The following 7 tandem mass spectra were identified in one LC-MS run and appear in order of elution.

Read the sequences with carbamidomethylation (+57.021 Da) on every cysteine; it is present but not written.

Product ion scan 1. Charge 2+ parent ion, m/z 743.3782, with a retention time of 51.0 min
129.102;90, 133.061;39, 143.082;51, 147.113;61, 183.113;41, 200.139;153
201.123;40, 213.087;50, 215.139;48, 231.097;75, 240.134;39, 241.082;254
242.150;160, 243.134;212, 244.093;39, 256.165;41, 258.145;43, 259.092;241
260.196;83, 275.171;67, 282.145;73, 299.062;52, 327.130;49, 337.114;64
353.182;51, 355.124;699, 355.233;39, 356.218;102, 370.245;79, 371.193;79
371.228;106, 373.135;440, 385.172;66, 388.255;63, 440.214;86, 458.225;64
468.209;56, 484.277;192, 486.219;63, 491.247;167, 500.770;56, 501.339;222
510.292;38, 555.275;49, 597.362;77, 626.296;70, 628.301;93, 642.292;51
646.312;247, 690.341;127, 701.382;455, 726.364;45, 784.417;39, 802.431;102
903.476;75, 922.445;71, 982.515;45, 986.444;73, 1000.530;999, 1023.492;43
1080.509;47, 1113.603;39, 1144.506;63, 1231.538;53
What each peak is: y1 147.113 | y2 275.171 | y4 491.247 | y6 701.382 | y7 802.431 | y8 903.476 | y9 1000.530 | y9 2+ 500.770 | b2 259.092 | b3 373.135 | b4 486.219 | y1-H2O 129.102 | y2-NH3 258.145 | y7-H2O 784.417 | y9-H2O 982.515 | b2-H2O 241.082 | b3-H2O 355.124 | b4-H2O 468.209 | a2 231.097 | a4 458.225 | IS-H2O internal 183.113 | IS internal 201.123 | EN internal 244.093 | PTTPI internal 510.292 | PISEQ internal 555.275
Best candidate: EENLPTTPISEQK (confident, 99%)
Monoisotopic mass: 1484.7359 Da
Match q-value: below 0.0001
Source protein: DNA-(apurinic or apyrimidinic site) lyase (rps3, A0A8C4E1Y0)
Order not fixed by the main ion series: P8-I9, S10-E11
Further peaks fit a co-eluting peptide: AALSGTGGM(ox)VGYGMAK/2 at m/z 743.85, with b2 143.082 | b3 256.165 | y6 626.296 | y10 986.444 | y12 1144.506 | y13 1231.538

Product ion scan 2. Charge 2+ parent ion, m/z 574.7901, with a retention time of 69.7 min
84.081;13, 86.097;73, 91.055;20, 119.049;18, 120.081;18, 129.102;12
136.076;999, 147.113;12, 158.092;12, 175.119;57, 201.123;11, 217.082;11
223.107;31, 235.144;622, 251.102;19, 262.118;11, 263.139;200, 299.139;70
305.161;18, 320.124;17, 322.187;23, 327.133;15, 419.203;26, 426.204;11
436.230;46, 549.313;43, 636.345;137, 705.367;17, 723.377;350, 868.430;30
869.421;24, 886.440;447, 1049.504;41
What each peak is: y1 175.119 | y2 322.187 | y3 436.230 | y4 549.313 | y5 636.345 | y6 723.377 | y7 886.440 | y8 1049.504 | b2 263.139 | b3 426.204 | y1-NH3 158.092 | y2-NH3 305.161 | y3-NH3 419.203 | y6-H2O 705.367 | y7-H2O 868.430 | y7-NH3 869.421 | a2 235.144 | SL internal 201.123 | YS-CO internal 223.107 | YS internal 251.102 | NF internal 262.118 | YY-CO internal 299.139 | YY internal 327.133 | immonium L/I 86.097 | immonium F 120.081 | immonium Y 136.076
Best candidate: VYYSSLNFR (confident, 99%)
Monoisotopic mass: 1147.5662 Da
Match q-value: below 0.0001
Order not fixed by the main ion series: none

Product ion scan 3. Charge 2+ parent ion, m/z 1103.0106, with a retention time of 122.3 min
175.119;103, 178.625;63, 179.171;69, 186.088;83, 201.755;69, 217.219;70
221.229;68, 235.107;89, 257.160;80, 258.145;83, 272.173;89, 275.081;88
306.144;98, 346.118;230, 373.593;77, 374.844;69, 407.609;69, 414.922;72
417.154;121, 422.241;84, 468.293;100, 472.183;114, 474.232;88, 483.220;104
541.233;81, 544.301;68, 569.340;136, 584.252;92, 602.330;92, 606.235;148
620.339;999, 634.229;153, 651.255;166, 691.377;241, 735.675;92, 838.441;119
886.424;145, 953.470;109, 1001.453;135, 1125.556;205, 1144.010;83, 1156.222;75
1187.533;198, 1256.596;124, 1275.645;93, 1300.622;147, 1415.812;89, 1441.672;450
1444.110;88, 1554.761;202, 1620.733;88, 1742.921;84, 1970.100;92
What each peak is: y3 422.241 | y5 620.339 | y6 691.377 | y7 838.441 | y8 953.470 | y10 1125.556 | y11 1256.596 | y13 1441.672 | y14 1554.761 | b2 235.107 | b3 306.144 | b6 651.255 | y2-H2O 257.160 | y2-NH3 258.145 | y5-H2O 602.330 | b6-NH3 634.229 | NA internal 186.088 | CN internal 275.081 | ACN internal 346.118 | AACN internal 417.154 | PTFQ internal 474.232
Best candidate: YAACNAIGQMATDFAPTFQK (confident, 99%)
Monoisotopic mass: 2204.0031 Da
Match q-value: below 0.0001
Source protein: Importin-5 (kpnb3, A0A8C4IUE8)
Order not fixed by the main ion series: Y1-A2, C4-A6, G8-Q9, A11-T12, P16-T17, F18-K20

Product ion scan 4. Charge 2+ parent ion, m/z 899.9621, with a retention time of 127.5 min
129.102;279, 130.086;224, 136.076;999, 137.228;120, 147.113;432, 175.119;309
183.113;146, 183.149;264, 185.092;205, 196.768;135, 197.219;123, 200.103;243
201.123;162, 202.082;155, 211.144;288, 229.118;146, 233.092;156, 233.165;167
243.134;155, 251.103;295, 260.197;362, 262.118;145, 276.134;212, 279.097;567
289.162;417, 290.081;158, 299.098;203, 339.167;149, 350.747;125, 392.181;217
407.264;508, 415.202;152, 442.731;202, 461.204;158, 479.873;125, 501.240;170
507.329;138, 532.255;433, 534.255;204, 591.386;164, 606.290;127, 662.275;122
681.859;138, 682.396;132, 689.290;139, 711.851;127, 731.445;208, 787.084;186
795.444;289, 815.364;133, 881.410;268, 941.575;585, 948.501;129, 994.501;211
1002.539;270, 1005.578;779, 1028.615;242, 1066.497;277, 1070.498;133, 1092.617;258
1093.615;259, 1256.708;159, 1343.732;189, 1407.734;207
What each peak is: y1 147.113 | y2 260.197 | y3 407.264 | y5 591.386 | y7 795.444 | y9 1005.578 | y10 1092.617 | y13 1407.734 | b2 279.097 | b3 392.181 | y1-H2O 129.102 | y1-NH3 130.086 | y7-CH4SO 731.445 | y9-CH4SO 941.575 | y10-CH4SO 1028.615 | y12-CH4SO 1256.708 | y13-CH4SO 1343.732 | b4-H2O 461.204 | b6-H2O 689.290 | a2 251.103 | PLGM(ox) internal 415.202 | immonium Y 136.076 | y10 iso1 1093.615
Best candidate: YDLSNNSPLGM(ox)ALFLK (probable, 90%)
Monoisotopic mass: 1797.8971 Da
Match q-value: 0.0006
Order not fixed by the main ion series: Y1-D2, S4-N6, P8-L9, G10-M11, A12-L13

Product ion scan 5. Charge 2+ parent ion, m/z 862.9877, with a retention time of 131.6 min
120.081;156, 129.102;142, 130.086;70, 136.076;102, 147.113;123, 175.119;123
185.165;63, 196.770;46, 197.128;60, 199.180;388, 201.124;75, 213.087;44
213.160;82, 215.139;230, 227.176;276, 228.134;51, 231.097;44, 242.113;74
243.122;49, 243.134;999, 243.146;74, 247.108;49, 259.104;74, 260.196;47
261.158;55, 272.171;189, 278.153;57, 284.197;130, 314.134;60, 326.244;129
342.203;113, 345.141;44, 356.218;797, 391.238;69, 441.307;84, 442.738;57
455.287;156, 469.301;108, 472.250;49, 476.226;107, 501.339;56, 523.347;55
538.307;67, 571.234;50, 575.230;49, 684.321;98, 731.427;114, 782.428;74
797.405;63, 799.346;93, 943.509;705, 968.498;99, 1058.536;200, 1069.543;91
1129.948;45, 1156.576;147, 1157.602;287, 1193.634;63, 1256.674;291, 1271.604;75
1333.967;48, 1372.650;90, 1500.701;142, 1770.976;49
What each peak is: y1 147.113 | y2 260.196 | y4 501.339 | y6 731.427 | y8 943.509 | y9 1058.536 | y10 1157.602 | y11 1256.674 | b2 243.134 | b3 356.218 | b4 469.301 | y1-H2O 129.102 | y1-NH3 130.086 | a2 215.139 | a4 441.307 | IV-CO internal 185.165 | LI-CO internal 199.180 | DP internal 213.087 | IV internal 213.160 | LI internal 227.176 | TE internal 231.097 | PDT internal 314.134 | LIV internal 326.244 | ELIV internal 455.287 | PDTEQ internal 571.234 | PDTEQL internal 684.321
Best candidate: LELIVVDPDTEQLLK (confident, 99%)
Monoisotopic mass: 1723.9608 Da
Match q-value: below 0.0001
Source protein: Na(+)/H(+) exchange regulatory cofactor NHE-RF1 (nherf1b, A0A8P4GE43)
Order not fixed by the main ion series: L1-E2, P8-D9, T10-E11, Q12-L13

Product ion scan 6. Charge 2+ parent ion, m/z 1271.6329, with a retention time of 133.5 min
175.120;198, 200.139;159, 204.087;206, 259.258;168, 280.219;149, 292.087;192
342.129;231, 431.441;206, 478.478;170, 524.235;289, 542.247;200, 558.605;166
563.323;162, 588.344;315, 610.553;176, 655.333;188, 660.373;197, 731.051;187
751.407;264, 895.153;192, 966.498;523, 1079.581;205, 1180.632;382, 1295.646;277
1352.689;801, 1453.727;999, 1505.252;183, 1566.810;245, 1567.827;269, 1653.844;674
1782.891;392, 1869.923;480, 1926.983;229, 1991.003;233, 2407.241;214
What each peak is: y1 175.120 | y5 588.344 | y6 751.407 | y8 966.498 | y9 1079.581 | y10 1180.632 | y11 1295.646 | y12 1352.689 | y13 1453.727 | y14 1566.810 | y15 1653.844 | y16 1782.891 | y17 1869.923 | b3-H2O 342.129 | b5-H2O 542.247 | b6-H2O 655.333 | y14 iso1 1567.827
Best candidate: EETLSLSESLTGDTISQYTQLAR (confident, 99%)
Monoisotopic mass: 2541.2446 Da
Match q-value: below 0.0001
Source protein: Deaminated glutathione amidase (A0A8P4GPC0)
Order not fixed by the main ion series: E1-L6, S16-Q17, T19-A22

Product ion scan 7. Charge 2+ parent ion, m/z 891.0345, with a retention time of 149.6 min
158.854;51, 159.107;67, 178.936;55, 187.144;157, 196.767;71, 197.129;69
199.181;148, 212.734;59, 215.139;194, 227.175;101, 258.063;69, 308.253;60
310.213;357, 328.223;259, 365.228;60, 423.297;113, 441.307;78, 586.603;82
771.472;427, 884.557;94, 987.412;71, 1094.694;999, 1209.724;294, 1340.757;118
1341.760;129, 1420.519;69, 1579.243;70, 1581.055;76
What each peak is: y7 771.472 | y8 884.557 | y10 1094.694 | y11 1209.724 | y12 1340.757 | b2 227.175 | b3 328.223 | b4 441.307 | b3-H2O 310.213 | b4-H2O 423.297 | a2 199.181 | LT-CO internal 187.144 | LT-H2O internal 197.129 | LT internal 215.139 | y12 iso1 1341.760
Best candidate: LLTLMDPLLPLSVLSR (probable, 90%)
Monoisotopic mass: 1780.0532 Da
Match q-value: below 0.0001
Source protein: Hormone-sensitive lipase (lipeb, A0A8C4D9P2)
Order not fixed by the main ion series: P7-L8, P10-R16

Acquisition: The sample material stems from Dicentrarchus labrax. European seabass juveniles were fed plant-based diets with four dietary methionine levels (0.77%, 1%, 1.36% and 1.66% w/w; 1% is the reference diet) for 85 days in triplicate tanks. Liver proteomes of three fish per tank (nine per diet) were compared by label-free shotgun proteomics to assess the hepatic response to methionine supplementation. Conditions of this sample: material: liver; time: 85 days of feeding. The proteins had been digested by trypsin. The instrument in this experiment was Q Exactive.